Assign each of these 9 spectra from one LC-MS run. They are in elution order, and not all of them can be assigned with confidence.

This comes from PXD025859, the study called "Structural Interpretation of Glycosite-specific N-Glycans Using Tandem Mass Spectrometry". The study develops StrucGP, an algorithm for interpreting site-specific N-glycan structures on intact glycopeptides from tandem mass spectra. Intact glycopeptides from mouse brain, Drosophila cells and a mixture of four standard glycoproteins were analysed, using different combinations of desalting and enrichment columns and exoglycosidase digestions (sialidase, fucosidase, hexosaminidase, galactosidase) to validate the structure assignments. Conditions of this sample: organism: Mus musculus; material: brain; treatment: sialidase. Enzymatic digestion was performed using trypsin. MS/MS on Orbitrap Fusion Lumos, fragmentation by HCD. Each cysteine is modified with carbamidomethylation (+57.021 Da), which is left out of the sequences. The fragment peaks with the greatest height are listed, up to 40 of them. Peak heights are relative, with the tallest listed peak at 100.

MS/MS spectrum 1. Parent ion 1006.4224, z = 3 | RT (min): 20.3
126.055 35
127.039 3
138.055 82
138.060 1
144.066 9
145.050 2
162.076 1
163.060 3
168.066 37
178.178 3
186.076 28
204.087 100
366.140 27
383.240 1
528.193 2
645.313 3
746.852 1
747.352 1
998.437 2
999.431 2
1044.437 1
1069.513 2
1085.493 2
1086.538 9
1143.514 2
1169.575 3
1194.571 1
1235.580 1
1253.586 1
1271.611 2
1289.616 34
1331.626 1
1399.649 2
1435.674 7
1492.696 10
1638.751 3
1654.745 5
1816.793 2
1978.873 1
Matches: no confident match

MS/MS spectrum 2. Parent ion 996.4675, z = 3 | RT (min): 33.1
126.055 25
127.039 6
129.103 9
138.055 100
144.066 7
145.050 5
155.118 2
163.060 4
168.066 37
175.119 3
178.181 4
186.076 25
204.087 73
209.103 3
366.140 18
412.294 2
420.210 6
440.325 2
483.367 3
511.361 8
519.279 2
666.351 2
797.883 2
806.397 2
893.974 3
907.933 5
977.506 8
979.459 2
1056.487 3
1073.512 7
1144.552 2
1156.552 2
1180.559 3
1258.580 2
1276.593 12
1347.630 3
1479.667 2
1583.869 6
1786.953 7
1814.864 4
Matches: none found

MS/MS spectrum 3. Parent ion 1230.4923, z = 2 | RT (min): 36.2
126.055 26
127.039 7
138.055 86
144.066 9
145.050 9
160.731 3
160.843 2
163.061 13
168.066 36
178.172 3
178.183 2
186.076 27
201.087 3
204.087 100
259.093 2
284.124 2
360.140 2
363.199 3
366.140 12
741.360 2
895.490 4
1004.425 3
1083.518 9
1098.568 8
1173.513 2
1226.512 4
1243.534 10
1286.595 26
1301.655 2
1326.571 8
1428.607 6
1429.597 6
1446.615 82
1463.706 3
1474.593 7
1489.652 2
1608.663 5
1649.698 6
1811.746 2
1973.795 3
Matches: none found

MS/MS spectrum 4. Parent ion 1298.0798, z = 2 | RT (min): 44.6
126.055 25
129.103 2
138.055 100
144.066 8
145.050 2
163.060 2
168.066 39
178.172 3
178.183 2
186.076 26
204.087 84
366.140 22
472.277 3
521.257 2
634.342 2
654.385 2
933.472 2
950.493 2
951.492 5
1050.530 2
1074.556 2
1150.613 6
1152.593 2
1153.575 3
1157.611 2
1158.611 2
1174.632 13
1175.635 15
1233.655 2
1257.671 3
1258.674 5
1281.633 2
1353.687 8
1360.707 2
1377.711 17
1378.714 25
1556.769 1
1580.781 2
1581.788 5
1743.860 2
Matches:
  IVDVN[+1419.5022]LTSEGK at M+1 [0.90]
Modified residues: an N-glycan of composition HexNAc3Hex5 on N5
Bonds covered: 2 of 10
Fragment ions: y1-18 129.10; HexNAc fragment 138.06; HexNAc fragment 144.07; HexNAc-2H2O 168.07; HexNAc-H2O 186.08; HexNAc 204.09; HexHexNAc 366.14; y5 521.26; y6 634.34; b6 654.39; Y0 1174.63; Y0 M+1 1175.64; Y1 1377.71; Y1 M+1 1378.71; Y2 1580.78; Y2 M+1 1581.79

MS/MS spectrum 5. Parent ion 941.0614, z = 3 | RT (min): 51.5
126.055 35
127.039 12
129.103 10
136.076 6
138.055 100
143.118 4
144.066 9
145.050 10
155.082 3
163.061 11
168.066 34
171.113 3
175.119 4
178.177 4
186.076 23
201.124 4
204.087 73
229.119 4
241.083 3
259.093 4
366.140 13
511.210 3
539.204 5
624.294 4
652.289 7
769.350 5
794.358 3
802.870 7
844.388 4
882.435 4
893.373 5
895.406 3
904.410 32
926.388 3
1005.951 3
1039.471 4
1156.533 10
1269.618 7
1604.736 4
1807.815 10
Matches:
  GPCSHLCLIDYN[+1216.4229]R [0.90]
Modified residues: an N-glycan of composition HexNAc2Hex5 on N12
Mass error: +5.7 ppm
Bonds covered: 4 of 12
Source protein: Prolow-density lipoprotein receptor-related protein 1 (LRP1, E1BGJ0)
Fragment ions: imm(Y) 136.08; HexNAc fragment 138.06; HexNAc fragment 144.07; b2 155.08; HexNAc-2H2O 168.07; y1 175.12; HexNAc-H2O 186.08; ID-28 internal 201.12; HexNAc 204.09; ID internal 229.12; HexHexNAc 366.14; a5 511.21; b5 539.20; a6 624.29; b6 652.29; Y0^2+ 802.87; Y1^2+ 904.41; Y2^2+ 1005.95; Y0 1604.74; Y1 1807.82

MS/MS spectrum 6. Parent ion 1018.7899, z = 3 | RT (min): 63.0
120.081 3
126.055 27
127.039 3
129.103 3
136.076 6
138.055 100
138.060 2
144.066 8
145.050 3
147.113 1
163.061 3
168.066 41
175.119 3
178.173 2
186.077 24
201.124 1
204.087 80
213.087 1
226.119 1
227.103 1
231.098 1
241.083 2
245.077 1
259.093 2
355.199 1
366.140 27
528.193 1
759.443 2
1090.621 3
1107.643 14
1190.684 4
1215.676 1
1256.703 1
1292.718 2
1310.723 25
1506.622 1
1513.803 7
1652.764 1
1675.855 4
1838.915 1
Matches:
  VLTLANFTTK with an N-glycan of about 1947 Da, composition not settled [0.90]
Fragment ions: imm(F) 120.08; y1-18 129.10; HexNAc fragment 138.06; HexNAc fragment 144.07; y1 147.11; HexNAc-2H2O 168.07; HexNAc-H2O 186.08; HexNAc 204.09; HexHexNAc 366.14; Hex2HexNAc 528.19; b7 759.44; Y0 1107.64; Y1 1310.72; Y2 1513.80; Y3 1675.86

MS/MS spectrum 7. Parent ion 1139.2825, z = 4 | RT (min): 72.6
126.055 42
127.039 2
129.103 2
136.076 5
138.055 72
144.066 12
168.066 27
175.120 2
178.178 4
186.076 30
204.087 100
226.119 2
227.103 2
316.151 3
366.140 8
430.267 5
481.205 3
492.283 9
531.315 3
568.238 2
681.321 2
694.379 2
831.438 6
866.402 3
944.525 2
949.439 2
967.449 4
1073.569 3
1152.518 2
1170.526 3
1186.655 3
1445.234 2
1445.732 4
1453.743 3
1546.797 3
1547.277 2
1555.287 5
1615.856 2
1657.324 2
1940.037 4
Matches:
  VDHESLNATPQVAMQVLEIHYTPSVK with an N-glycan of about 1648 Da, composition not settled [0.90]
Fragment ions: y1-18 129.10; imm(Y) 136.08; HexNAc fragment 138.06; HexNAc fragment 144.07; HexNAc-2H2O 168.07; HexNAc-H2O 186.08; HexNAc 204.09; PQ internal 226.12; HexHexNAc 366.14; y4 430.27; b4 481.21; y5 531.32; b5 568.24; b6 681.32; y6 694.38; y7 831.44; b8 866.40; y8 944.53; b9-18 949.44; b9 967.45; y9 1073.57; y10 1186.66; Y0^2+ 1453.74; Y1^2+ 1555.29; y14 1615.86; y17 1940.04

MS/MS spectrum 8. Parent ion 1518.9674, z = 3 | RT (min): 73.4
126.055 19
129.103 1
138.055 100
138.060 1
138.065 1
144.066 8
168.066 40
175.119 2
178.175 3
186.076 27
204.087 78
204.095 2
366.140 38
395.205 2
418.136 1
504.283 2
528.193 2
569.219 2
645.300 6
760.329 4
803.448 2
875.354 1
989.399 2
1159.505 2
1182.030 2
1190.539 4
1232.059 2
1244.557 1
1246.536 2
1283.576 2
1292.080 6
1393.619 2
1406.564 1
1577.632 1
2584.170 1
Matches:
  FKLDWLGNCSGLNDDSYGYR, glycosylated (about 2175 Da of glycan, composition uncertain) [0.90]
Fragment ions: HexNAc fragment 138.06; HexNAc fragment 144.07; HexNAc-2H2O 168.07; y1 175.12; HexNAc-H2O 186.08; HexNAc 204.09; HexHexNAc 366.14; y3 395.21; b4 504.28; Hex2HexNAc 528.19; y5 645.30; y6 760.33; b6 803.45; y7 875.35; y8 989.40; y10 1159.51; Y0^2+ 1190.54; y11 1246.54; Y1^2+ 1292.08; Y2^2+ 1393.62; y12 1406.56; y14 1577.63

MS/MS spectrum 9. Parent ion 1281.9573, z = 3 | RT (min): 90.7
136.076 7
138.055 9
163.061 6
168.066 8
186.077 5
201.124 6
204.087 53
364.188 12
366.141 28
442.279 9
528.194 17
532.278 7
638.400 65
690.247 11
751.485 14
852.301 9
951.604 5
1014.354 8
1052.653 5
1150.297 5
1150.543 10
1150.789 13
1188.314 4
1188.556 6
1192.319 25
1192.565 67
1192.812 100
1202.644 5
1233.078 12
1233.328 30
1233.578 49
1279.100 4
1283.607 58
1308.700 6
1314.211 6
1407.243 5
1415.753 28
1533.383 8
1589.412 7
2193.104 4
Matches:
  SVSVAAGDSTVLNCTLTSLLPVGPIR, glycosylated (about 1216 Da of glycan, composition uncertain) [0.90]
Fragment ions: HexNAc fragment 138.06; HexNAc-2H2O 168.07; HexNAc-H2O 186.08; HexNAc 204.09; HexHexNAc 366.14; y4 442.28; Hex2HexNAc 528.19; y6 638.40; y7 751.49; y9 951.60; y10 1052.65; Y0^2+ 1314.21; Y1^2+ 1415.75